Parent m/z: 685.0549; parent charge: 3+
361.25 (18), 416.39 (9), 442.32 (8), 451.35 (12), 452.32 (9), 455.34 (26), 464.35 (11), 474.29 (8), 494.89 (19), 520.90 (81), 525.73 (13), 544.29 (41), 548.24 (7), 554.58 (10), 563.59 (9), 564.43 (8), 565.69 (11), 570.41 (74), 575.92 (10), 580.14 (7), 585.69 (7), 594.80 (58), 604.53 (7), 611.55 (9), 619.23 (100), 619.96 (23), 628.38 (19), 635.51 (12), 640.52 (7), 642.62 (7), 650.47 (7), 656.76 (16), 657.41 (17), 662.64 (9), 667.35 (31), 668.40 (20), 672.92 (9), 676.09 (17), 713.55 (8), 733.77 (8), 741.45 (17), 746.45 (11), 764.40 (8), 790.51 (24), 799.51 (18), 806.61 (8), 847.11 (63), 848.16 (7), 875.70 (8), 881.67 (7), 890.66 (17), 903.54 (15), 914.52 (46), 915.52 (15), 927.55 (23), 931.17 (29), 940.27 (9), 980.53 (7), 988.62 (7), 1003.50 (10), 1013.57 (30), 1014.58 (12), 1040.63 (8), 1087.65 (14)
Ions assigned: 361.25 -> y3 | 474.29 -> y4 | 520.90 -> b7++ | 570.41 -> b8++ | 746.45 -> b5-H2O | 764.40 -> b5 | 790.51 -> b12++ | 799.51 -> y7 | 847.11 -> b13++ | 881.67 -> b14-H2O++ | 890.66 -> b14++ | 914.52 -> y8 | 915.52 -> y8 isotope | 927.55 -> b6 | 931.17 -> b15-H2O++ | 940.27 -> b15++ | 1013.57 -> y9 | 1014.58 -> y9 isotope | 1040.63 -> b7
Peptide: (+304.21)-TTGLSYLVDDPLLSVR
Confidence in the match: 99%
Chemical formula: C86[13C]7H154N20[15N]2O29
Mass error: +0.1 ppm
Intensity explained: 42%
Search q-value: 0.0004
Protein match: A-type voltage-gated potassium channel KCND3 (KCND3, Q9UK17)
Location: 486-501
Taxon: Homo sapiens
Measured neutral mass: 2052.143 Da
Order not shown by the fragments: T1-S5, D10-L12

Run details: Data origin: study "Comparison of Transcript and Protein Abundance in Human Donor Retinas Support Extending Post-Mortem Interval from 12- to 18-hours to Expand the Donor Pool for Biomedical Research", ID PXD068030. Sample origin: Homo sapiens. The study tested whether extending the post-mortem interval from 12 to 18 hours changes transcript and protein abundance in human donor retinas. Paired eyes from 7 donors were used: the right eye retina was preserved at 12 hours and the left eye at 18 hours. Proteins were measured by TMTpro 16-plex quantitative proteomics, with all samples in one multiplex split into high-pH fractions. Recorded for this sample: material: retina (macular punch inferior to fovea); mixed in multiplex: post-mortem interval 12 h and 18 h, 7 donors; fraction: high pH fraction 26% acetonitrile. Protein digestion was performed with trypsin. Recorded with CID fragmentation (instrument: Orbitrap Eclipse). Expect fragment mass errors of up to 0.5 m/z.